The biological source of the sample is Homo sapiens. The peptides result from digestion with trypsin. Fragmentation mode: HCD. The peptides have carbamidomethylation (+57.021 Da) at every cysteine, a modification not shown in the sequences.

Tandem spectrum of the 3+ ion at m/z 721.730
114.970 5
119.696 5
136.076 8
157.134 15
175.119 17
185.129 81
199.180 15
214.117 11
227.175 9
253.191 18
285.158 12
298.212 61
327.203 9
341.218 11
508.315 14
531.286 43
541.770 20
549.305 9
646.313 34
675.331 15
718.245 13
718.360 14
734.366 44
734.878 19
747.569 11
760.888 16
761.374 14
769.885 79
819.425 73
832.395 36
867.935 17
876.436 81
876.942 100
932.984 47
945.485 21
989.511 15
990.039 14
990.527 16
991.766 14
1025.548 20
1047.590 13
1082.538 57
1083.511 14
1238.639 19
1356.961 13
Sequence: LALLNVATQGVHLWDLQDR as its M+1 isotope
Confidence: fairly high
Modifications: none; Explained intensity: 82%; From protein: WD repeat-containing protein 26 (WDR26, Q9H7D7); Species: Homo sapiens; Precursor neutral mass: 2162.168 Da (M+1 peak)
Ion assignments:
157.134 a2+
175.119 y1+
185.129 b2+
199.180 int LL-CO
214.117 int NV
227.175 int LL
298.212 b3+
327.203 int LNV
341.218 int LLN
508.315 b5-NH3+
531.286 y4+
541.770 y8++
646.313 y5+
675.331 y11-NH3++
734.366 y12++
760.888 y13-H2O++
761.374 y13-NH3++
769.885 y13++
819.425 y14++
832.395 y6+
867.935 y15-NH3++
876.436 y15++
876.942 y15++ M+1
932.984 y16++
945.485 y7+
989.511 y17++
1082.538 y8+
1238.639 y10+